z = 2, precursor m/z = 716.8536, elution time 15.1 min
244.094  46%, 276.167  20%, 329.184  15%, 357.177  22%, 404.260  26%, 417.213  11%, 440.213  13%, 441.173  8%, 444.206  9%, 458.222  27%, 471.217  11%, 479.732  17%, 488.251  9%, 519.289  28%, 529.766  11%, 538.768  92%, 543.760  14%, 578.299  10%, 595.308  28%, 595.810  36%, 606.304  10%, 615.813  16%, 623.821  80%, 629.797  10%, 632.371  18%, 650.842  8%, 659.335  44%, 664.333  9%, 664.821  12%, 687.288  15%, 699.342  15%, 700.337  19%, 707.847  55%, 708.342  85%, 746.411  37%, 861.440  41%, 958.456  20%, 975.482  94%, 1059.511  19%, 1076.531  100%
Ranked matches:
#1 DAGLTNDNIDKTR (0.99)
PTMs: none
Chemical formula: C57H97N19O24
Calculated monoisotopic mass: 1431.6954 Da
Bond coverage: 12 of 12
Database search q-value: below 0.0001
Observed mass: 1431.693 Da
Order taken from the database: none
Peak assignments: y2 +TR (276.167), y3 +K (404.260), y4 +D (519.289), y5 +I (632.371), y6 +N (746.411), y7 +D (861.440), y8 +N (975.482), y8²⁺ (488.251), y9 +T (1076.531), y9²⁺ (538.768), y10²⁺ +L (595.308), y11²⁺ +G (623.821), y12²⁺ +A (659.335), b3 +DAG (244.094), b4 +L (357.177), b5 +T (458.222), b7 +ND (687.288), b12²⁺ (629.797), y8-NH3 (958.456), y8-NH3²⁺ (479.732), y9-NH3 (1059.511), y9-H2O²⁺ (529.766), b5-H2O (440.213), parent-H2O²⁺ (707.847), parent-NH3²⁺ (708.342), internal-LTND (444.206), y10²⁺+i (595.810)

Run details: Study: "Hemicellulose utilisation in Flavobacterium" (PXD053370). Sample species: Flavobacterium sp. F52. Conditions of this sample: strain: DSM2064 (UW101); material: whole cells; medium: minimal A medium with xyloglucan. Proteolysis was carried out with trypsin. Data were collected on Orbitrap Fusion.